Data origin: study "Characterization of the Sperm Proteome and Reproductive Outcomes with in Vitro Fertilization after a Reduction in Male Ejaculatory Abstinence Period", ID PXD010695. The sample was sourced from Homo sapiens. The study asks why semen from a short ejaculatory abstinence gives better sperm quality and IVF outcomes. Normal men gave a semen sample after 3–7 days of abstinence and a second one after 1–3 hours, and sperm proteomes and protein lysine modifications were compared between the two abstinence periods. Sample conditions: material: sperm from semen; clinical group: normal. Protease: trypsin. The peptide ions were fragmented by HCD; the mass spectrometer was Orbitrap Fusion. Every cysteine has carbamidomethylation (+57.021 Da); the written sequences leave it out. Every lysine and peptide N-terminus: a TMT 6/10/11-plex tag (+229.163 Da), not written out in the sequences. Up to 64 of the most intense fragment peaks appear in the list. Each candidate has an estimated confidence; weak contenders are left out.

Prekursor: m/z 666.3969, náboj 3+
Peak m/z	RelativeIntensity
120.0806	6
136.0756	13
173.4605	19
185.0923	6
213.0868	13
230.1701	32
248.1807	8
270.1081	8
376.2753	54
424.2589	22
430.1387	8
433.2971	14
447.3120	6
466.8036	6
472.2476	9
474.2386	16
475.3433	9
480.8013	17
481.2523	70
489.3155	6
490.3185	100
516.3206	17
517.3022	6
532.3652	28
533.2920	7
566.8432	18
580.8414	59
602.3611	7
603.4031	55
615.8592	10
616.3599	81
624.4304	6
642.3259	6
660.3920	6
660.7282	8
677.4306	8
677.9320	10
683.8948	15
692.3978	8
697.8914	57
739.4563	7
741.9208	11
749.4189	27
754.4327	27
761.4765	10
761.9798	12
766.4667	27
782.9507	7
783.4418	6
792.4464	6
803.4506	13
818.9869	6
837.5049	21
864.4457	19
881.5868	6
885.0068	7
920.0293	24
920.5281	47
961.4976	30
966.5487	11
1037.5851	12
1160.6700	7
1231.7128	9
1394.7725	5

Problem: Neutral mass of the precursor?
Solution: Result 1996.169 Da; calc: (m/z − 1.00728) × 3.

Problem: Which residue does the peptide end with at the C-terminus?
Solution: It is lysine (K).

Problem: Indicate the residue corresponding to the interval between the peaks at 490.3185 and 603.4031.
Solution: Subtraction gives 113.0846, which matches the residue mass of leucine or isoleucine (L/I) (113.0841).

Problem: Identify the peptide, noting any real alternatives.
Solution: MKEIAEAYLGGK (very high)

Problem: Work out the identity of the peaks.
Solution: y3+ = 490.3185; b7++ = 616.3599; b6++ = 580.8414; b8++ = 697.8914; y4+ = 603.4031; y1+ = 376.2753; cleaved tag = 230.1701; b9++ = 754.4327; y5+ = 766.4667; b3++ = 424.2589; y6+ = 837.5049; b4++ = 480.8013; b5++ = 516.3206; y2+ = 433.2971; imm(Y) = 136.0756; y8+ = 1037.5851; y7+ = 966.5487; b7+ = 1231.7128; parent-H2O+++ 13C = 660.7282; b6+ = 1160.6700; b10++ = 782.9507; y11++ = 818.9869; parent-H2O+++ = 660.3920; b8+ = 1394.7725

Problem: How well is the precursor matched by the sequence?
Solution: Taking 666.3951 as the calculated m/z, the error equals +2.7 ppm.

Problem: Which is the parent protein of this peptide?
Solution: Heat shock-related 70 kDa protein 2 (HSPA2, P54652), residues 128 to 139.